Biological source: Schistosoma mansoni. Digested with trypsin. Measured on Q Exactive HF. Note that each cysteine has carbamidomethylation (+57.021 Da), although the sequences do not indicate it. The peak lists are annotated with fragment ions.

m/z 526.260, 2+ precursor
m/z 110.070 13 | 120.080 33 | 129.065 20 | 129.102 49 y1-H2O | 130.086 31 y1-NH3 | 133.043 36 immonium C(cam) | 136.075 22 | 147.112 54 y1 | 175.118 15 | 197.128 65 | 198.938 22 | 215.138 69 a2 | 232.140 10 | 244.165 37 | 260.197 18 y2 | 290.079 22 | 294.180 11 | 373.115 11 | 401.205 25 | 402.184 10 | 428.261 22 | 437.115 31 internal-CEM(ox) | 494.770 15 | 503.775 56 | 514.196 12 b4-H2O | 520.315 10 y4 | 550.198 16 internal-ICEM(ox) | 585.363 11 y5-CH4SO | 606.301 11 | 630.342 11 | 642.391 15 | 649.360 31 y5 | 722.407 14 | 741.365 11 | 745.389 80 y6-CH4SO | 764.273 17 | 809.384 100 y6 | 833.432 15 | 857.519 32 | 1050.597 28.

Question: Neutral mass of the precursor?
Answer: Take the m/z, subtract 1.00728, multiply what remains by 2, and you get 1050.505 Da.

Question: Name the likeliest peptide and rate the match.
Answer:
1) EICEM(ox)LLK [0.99]

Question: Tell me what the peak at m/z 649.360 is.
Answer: The ion y5 gives the peak at m/z 649.360; it corresponds to the last 5 residues (EMLLK), charge 1+.